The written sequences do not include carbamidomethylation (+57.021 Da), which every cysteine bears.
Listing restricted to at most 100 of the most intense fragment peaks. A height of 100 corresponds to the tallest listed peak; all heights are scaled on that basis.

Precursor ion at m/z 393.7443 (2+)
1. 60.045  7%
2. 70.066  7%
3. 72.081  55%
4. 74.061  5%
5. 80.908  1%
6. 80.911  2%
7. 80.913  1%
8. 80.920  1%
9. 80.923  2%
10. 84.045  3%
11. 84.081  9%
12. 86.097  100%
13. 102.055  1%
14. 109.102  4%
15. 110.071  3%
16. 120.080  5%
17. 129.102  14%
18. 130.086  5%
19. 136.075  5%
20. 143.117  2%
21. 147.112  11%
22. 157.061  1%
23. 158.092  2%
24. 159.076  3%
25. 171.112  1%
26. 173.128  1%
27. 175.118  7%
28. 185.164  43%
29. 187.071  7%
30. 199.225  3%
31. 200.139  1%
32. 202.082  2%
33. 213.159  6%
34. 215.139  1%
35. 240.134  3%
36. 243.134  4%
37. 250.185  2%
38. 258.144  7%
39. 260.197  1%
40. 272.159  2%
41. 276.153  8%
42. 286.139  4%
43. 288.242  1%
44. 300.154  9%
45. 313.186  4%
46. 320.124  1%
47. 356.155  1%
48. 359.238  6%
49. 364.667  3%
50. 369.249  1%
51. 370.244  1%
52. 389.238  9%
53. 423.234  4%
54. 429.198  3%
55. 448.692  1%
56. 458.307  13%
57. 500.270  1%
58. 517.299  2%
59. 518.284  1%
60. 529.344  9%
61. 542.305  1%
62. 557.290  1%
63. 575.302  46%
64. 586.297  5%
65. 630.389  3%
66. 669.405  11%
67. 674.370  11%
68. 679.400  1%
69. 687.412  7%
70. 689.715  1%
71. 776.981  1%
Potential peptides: {"VGTAVALR": "99%"}
Molecular formula: C34H63N11O10
Theoretical neutral mass: 785.4759 Da
Precursor error: -2.4 ppm
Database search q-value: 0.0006
Organism: Schistosoma mansoni
Residues the ladder does not order: A6-L7
Annotation: y1 = 175.118, y3 = 359.238, y4 = 458.307, y5 = 529.344, y6 = 630.389, y7 = 687.412, b3 = 258.144, y1-NH3 = 158.092, y7-H2O = 669.405, b3-H2O = 240.134, a2 = 129.102, internal AV-CO = 143.117, internal GT = 159.076, internal AV = 171.112, internal TAV = 272.159, imm(V) = 72.081, imm(T) = 74.061, imm(L/I) = 86.097

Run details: Origin (species): Schistosoma mansoni. Sample conditions: material: esophageal fragment of adult worm; time: adult, 45 days after mouse infection. Protein cleavage by trypsin. The spectra were recorded on Q Exactive HF.